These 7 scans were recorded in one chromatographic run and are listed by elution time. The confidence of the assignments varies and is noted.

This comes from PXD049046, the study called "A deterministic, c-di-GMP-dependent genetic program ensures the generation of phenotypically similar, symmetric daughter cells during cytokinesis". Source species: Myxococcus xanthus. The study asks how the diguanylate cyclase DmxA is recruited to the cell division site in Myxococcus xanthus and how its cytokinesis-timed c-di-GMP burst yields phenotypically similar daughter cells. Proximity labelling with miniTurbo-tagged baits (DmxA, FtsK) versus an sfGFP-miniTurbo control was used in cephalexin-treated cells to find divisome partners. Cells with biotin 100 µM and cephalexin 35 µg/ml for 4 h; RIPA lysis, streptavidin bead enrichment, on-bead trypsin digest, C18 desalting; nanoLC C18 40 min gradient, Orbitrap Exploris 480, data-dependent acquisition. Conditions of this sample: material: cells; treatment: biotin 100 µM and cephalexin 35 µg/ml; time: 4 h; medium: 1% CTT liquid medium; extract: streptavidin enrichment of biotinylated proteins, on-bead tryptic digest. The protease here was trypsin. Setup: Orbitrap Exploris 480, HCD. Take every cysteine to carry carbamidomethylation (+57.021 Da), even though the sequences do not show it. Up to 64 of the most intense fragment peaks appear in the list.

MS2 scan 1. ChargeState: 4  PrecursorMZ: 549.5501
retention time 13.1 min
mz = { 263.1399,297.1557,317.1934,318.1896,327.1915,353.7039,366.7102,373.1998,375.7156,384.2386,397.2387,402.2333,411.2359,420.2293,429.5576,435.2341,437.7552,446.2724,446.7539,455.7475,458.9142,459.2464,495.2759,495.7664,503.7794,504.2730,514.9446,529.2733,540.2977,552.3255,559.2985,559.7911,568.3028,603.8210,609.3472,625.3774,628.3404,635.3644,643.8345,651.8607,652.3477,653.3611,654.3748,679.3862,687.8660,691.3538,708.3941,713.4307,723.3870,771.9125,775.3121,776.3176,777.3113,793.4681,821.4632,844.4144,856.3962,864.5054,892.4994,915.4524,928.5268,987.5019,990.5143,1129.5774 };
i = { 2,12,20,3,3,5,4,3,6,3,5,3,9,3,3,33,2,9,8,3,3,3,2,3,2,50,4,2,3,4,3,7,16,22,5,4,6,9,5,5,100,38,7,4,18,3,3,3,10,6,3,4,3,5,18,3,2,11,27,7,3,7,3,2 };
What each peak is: 263.1399 is int VY, 297.1557 is int GAPA, 318.1896 is b7-H2O^2, 327.1915 is b7^2, 366.7102 is b8-H2O^2, 375.7156 is b8^2, 402.2333 is b9-H2O^2, 411.2359 is b9^2, 420.2293 is y3-NH3, 435.2341 is y11^3, 437.7552 is b10-H2O^2, 446.7539 is b10^2, 458.9142 is y12^3, 459.2464 is y12^3+i, 514.9446 is y14^3, 559.2985 is b13^2, 625.3774 is a7, 635.3644 is b7-H2O, 643.8345 is y11-NH3^2, 652.3477 is y11^2, 653.3611 is b7, 687.8660 is y12^2, 723.3870 is y13^2, 771.9125 is y14^2, 793.4681 is a9, 821.4632 is b9, 864.5054 is a10, 892.4994 is b10
Putative peptide: TVARPGAPAAGAPKPERMVYR (strong, 90%)
Observed mass: 2194.171 Da
Peptide ends: one end was not made by the enzyme

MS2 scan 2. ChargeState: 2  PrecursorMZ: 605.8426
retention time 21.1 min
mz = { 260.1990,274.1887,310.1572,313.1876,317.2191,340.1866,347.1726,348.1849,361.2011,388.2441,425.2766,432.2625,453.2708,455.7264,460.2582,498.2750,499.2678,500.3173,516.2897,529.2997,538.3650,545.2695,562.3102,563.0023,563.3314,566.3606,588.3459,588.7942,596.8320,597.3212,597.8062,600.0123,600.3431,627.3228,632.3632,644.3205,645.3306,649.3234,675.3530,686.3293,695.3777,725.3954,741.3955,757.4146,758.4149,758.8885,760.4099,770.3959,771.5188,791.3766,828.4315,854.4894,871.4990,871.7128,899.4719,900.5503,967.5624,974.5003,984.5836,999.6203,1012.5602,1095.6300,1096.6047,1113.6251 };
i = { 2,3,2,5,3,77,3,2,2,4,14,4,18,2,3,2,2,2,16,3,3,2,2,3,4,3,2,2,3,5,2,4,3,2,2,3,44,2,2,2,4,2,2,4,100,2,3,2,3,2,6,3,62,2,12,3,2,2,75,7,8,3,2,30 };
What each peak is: 274.1887 is y2, 340.1866 is b3, 425.2766 is a4, 453.2708 is b4, 498.2750 is y4-H2O, 516.2897 is y4, 566.3606 is b5, 596.8320 is parent-H2O^2, 627.3228 is y5-H2O, 645.3306 is y5, 741.3955 is y6-NH3, 758.4149 is y6, 871.4990 is y7, 967.5624 is y8-NH3, 984.5836 is y8, 1096.6047 is y9-NH3, 1113.6251 is y9
Putative peptide: PELILEQNVR (very strong, 99%)
Observed mass: 1209.671 Da
Peptide ends: one end was not made by the enzyme

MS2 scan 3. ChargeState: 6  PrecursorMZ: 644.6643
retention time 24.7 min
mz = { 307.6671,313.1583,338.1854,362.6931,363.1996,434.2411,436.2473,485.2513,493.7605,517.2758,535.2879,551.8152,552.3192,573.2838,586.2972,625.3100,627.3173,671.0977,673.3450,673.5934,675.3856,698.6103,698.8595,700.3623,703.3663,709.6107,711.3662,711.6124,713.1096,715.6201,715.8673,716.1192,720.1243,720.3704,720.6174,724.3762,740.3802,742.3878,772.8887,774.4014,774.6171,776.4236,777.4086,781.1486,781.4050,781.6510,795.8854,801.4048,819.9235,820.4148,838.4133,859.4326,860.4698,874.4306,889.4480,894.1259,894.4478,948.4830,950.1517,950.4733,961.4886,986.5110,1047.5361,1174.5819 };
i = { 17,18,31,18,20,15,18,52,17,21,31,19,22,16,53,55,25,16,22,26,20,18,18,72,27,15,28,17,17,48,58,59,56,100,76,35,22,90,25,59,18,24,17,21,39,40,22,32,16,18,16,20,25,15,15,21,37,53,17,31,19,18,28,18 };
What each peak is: 313.1583 is y5-H2O^2, 338.1854 is y2, 362.6931 is y6-H2O^2, 363.1996 is int APPP, 434.2411 is int PPPAA, 436.2473 is b5, 485.2513 is y3, 493.7605 is y8^2, 535.2879 is int PPPAAT, 586.2972 is y4, 625.3100 is y5-H2O, 675.3856 is b8, 724.3762 is b23^3, 742.3878 is y6, 776.4236 is b9, 838.4133 is y15-NH3^2, 859.4326 is b19^2, 889.4480 is y7, 894.1259 is y24^3, 948.4830 is b21-H2O^2, 950.1517 is y26^3, 986.5110 is y8, 1174.5819 is y10
Putative peptide: VAAPPPAATPAAPAPAAEKPVEKPGHQVTSPFVGTFYR and a calcium ion in place of two protons (+37.947 Da), position not fixed by the fragments (weak, 40%)
Observed mass: 3861.942 Da

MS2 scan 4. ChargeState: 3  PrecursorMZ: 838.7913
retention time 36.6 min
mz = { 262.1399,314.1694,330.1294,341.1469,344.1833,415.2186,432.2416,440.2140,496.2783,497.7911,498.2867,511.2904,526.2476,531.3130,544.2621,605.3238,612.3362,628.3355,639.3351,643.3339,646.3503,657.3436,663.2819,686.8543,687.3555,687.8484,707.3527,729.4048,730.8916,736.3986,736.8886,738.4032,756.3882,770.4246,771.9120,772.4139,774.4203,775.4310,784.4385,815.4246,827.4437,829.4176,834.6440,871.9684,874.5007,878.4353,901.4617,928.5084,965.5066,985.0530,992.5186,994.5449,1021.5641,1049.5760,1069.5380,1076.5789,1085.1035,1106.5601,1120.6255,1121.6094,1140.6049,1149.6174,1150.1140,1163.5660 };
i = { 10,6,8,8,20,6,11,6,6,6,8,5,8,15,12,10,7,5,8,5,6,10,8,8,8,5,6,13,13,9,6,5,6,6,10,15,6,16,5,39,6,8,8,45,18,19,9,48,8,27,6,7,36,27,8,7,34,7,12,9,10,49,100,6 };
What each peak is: 262.1399 is y2, 314.1694 is int LEA, 330.1294 is int EAE, 344.1833 is b3, 415.2186 is b4, 432.2416 is y4, 526.2476 is b5-H2O, 531.3130 is y5, 544.2621 is b5, 628.3355 is y6-H2O, 639.3351 is b6-H2O, 646.3503 is y6, 657.3436 is b6, 686.8543 is y13^2, 687.3555 is y13^2+i, 736.3986 is y14^2, 770.4246 is b7, 771.9120 is y15^2, 772.4139 is y15^2+i, 815.4246 is y16^2, 871.9684 is y17^2, 928.5084 is y18^2, 985.0530 is y19^2, 1049.5760 is y20^2, 1076.5789 is y21-NH3^2, 1085.1035 is y21^2, 1140.6049 is y22-H2O^2, 1149.6174 is y22^2, 1150.1140 is y22^2+i
Putative peptide: TLEAEILLSAVGRSPVTEDVGLDK via the M+2 peak (very strong, 99%)
Observed mass: 2513.352 Da (M+2 peak)

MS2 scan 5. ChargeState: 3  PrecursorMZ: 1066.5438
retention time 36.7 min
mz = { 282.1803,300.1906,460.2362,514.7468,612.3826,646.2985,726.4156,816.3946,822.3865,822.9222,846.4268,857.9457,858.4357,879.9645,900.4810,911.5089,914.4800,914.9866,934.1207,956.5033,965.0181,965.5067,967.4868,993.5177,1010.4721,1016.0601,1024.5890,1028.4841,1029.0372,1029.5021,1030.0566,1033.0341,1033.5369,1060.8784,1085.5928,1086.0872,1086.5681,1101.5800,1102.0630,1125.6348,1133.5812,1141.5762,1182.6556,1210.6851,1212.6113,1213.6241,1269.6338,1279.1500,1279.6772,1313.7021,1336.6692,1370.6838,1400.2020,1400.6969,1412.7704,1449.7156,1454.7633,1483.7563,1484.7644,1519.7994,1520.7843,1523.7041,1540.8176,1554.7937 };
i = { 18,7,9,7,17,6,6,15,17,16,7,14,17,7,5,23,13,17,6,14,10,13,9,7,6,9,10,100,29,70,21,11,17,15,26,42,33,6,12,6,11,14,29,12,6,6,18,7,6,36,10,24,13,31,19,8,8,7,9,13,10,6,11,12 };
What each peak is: 282.1803 is b3-H2O, 300.1906 is b3, 460.2362 is y4, 514.7468 is y10^2, 646.2985 is y6, 816.3946 is y8, 846.4268 is y17^2, 857.9457 is b14^2, 914.4800 is b15^2, 914.9866 is b15^2+i, 956.5033 is b16-NH3^2, 965.0181 is b16^2, 993.5177 is b17^2, 1010.4721 is y10-H2O, 1028.4841 is y10, 1029.0372 is b18^2, 1033.0341 is y20^2, 1033.5369 is y20^2+i, 1060.8784 is parent-NH3^3, 1085.5928 is b19^2, 1086.0872 is b19^2+i, 1101.5800 is y21^2, 1133.5812 is b9, 1141.5762 is y11, 1212.6113 is y12, 1213.6241 is b10-NH3, 1269.6338 is y13, 1370.6838 is y14, 1400.2020 is y25^2, 1400.6969 is y25^2+i, 1449.7156 is y26^2, 1483.7563 is y15, 1484.7644 is y15+i, 1554.7937 is y16
Putative peptide: ISVVGADK(+226.08)HPLYHALTGAIPDAVGEGPMR (moderate, 80%)
Observed mass: 3196.610 Da

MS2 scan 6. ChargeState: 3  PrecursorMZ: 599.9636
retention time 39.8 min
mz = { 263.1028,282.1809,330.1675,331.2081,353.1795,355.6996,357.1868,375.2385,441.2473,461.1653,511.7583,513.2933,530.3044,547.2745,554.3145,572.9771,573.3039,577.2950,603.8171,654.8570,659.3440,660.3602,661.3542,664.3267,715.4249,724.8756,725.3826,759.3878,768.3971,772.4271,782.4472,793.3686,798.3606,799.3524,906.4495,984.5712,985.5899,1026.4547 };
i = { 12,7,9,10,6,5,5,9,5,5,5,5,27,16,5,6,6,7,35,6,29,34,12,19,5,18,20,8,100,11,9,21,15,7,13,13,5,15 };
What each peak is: -
Putative peptide: not identified
Observed mass: 1796.869 Da

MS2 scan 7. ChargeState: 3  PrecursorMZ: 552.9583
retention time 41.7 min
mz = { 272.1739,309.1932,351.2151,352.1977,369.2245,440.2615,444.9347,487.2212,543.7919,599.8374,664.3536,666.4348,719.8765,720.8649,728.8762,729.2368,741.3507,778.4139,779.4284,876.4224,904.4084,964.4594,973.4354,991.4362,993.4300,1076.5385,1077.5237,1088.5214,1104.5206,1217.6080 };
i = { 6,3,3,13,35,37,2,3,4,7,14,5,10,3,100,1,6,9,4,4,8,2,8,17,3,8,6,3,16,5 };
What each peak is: 272.1739 is y2, 351.2151 is y3-H2O, 352.1977 is y3-NH3, 369.2245 is y3, 440.2615 is y4, 664.3536 is y11^2, 666.4348 is y6, 719.8765 is y12-H2O^2, 728.8762 is y12^2, 741.3507 is b6, 778.4139 is y13^2, 904.4084 is b7, 973.4354 is b8-H2O, 991.4362 is b8, 1104.5206 is b9, 1217.6080 is b10
Putative peptide: TVEELFYSLLAPPR with a sodium ion in place of a proton (+21.982 Da) (unlocalised) (strong, 90%)
Observed mass: 1655.853 Da